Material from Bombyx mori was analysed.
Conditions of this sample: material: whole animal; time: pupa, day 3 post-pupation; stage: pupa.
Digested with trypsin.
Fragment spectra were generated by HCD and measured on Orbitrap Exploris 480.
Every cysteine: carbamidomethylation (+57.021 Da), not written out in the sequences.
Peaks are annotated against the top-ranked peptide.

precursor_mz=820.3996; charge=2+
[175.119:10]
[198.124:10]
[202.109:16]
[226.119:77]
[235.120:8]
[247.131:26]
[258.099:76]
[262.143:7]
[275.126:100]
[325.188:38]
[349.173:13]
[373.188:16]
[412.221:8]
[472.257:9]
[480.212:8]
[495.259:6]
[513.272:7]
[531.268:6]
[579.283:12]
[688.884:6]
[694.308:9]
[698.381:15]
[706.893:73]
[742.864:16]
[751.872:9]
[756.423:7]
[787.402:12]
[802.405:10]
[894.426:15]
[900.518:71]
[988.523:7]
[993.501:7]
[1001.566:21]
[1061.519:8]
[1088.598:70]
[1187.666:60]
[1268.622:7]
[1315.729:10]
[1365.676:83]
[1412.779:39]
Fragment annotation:
a(2)+	247.131
y(2)+	262.143
b(2)+	275.126
y(3)+	349.173
PFQ internal	373.188
PFQV internal	472.257
y(4)+	480.212
b(9)++	531.268
y(5)+	579.283
y(6)+	694.308
y(13)-H2O++	742.864
y(13)++	751.872
y(8)+	894.426
y(9)+	993.501
b(9)+	1061.519
y(11)+	1268.622
y(12)+	1365.676
Proposed sequence: HHPFQVSIDVMSDK (near certain, 99%)
Modified residues: none; Monoisotopic mass: 1638.7824 Da; Mass error: +1.4 ppm; Bonds covered: 10 of 13; Observed mass: 1638.785 Da; Order taken from the database: F4-Q5, S7-I8, D13-K14